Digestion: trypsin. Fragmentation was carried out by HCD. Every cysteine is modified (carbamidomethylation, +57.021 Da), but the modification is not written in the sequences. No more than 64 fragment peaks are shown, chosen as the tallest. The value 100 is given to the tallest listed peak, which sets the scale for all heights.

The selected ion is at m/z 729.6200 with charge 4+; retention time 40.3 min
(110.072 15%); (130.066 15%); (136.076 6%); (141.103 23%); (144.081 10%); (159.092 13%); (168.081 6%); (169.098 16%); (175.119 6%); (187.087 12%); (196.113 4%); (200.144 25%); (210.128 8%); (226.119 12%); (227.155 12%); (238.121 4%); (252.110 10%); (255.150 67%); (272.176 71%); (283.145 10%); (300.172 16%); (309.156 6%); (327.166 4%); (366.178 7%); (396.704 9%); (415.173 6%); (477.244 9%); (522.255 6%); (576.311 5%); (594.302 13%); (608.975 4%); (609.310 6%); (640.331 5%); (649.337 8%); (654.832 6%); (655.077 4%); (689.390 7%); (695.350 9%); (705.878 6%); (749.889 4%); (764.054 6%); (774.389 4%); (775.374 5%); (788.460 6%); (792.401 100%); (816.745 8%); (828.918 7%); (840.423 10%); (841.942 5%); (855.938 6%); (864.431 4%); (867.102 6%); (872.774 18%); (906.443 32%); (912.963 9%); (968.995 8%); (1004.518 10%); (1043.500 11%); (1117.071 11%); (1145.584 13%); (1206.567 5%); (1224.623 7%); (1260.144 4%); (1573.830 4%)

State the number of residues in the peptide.
26 residues.

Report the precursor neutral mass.
First m/z − 1.00728, then × 4: 2914.451 Da.

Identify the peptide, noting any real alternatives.
WLPAGTGPQAFSRVQIYHNPTANSFR, 90%

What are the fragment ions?
110.072 imm H; 136.076 imm Y; 141.103 internal-PA-CO; 159.092 imm W; 169.098 internal-PA; 175.119 y1; 226.119 internal-PQ; 252.110 internal-HN; 272.176 a2; 300.172 b2; 327.166 internal-PAGT; 396.704 y7++; 415.173 internal-YHN; 522.255 y9++; 594.302 y5; 654.832 y24++++; 655.077 y24++++ iso1; 695.350 y6; 764.054 y20+++; 774.389 y7-H2O; 775.374 y7-NH3; 792.401 y7; 816.745 y22+++; 840.423 y23+++; 872.774 y24+++; 906.443 y8; 968.995 y16++; 1004.518 y17++; 1043.500 y9; 1117.071 y19++; 1145.584 y20++; 1206.567 y10; 1224.623 y22++; 1260.144 y23++